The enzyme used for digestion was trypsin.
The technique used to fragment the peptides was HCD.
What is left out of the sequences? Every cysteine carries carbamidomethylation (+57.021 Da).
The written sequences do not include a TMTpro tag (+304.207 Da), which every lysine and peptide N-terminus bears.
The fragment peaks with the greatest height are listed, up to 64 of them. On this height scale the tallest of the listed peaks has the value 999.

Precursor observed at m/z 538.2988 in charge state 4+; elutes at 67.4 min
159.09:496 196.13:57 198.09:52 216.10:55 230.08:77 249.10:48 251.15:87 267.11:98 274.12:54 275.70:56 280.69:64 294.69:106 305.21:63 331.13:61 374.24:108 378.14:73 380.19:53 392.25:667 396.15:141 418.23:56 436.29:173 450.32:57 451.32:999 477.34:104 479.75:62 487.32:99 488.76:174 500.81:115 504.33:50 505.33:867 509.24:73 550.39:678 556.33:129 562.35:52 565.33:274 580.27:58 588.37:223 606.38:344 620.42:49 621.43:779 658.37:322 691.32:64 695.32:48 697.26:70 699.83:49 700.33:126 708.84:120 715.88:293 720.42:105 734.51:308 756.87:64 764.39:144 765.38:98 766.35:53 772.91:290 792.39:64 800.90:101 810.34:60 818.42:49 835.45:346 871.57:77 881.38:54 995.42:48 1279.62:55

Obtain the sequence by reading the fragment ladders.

Charge 4+ and m/z 538.2988 put the neutral mass of the precursor at 2149.166 Da.

y series from the C-terminal end, starting value H2O + H+ (19.018):
y1 451.32: +432.30 = K(+304.21)
y2 550.39: +99.07 = V
y3 621.43: +71.04 = A
y4 734.51: +113.08 = L/I
y5 871.57: +137.06 = H
What is left from the last y ion to MH+: 1278.60 = residues left unassigned

b series, reading in from the N-terminus, initial value a proton (1.007):
b1 392.25: +391.24 = S with the terminal +304.21
b2 505.33: +113.08 = L/I
b3 606.38: +101.05 = T
b4 720.42: +114.04 = N
b5 835.45: +115.03 = D
b? 1279.62: +444.17 = residues left unassigned

Reading, N- to C-terminus: SLTND[444.17 Da]HLAVK (unresolved stretches are given as masses). L is written for L/I.

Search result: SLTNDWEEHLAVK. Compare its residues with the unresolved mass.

The gap of 444.17 is WEE, calculated 444.164.
The whole peptide comes to 2149.166 Da, against 2149.166 measured.

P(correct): 0.99
Fragment assignments:
- y1, 451.32
- b2, 505.33
- y3, 621.43
- y2, 550.39
- b1, 392.25
- immonium W, 159.09
- b5, 835.45
- b3, 606.38
- y8^2, 658.37
- y4, 734.51
- y9^2, 715.88
- y10^2, 772.91
- y7^2, 565.33
- b3-18, 588.37
- y5^2, 436.29
- y10-17^2, 764.39
- internal-EEH, 396.15
- y7-18^2, 556.33
- b9-17^2, 700.33
- b9^2, 708.84
- y6^2, 500.81
- b4, 720.42
- a2, 477.34
- b11^2, 800.90
- b2-18, 487.32
- b10^2, 765.38
- internal-EH, 267.11
- internal-HL, 251.15
- internal-ND, 230.08
- y5, 871.57
- internal-EEHL, 509.24
- internal-EEH-18, 378.14
- b10-17^2, 756.87
- b11-17^2, 792.39
- whole tag, 305.21
- internal-TND, 331.13
- y2^2, 275.70
- b8, 1279.62
- internal-TN, 216.10
- internal-EHL, 380.19
- internal-TN-18, 198.09
- b5-17, 818.42
- b9-18^2, 699.83
- internal-EH-18, 249.10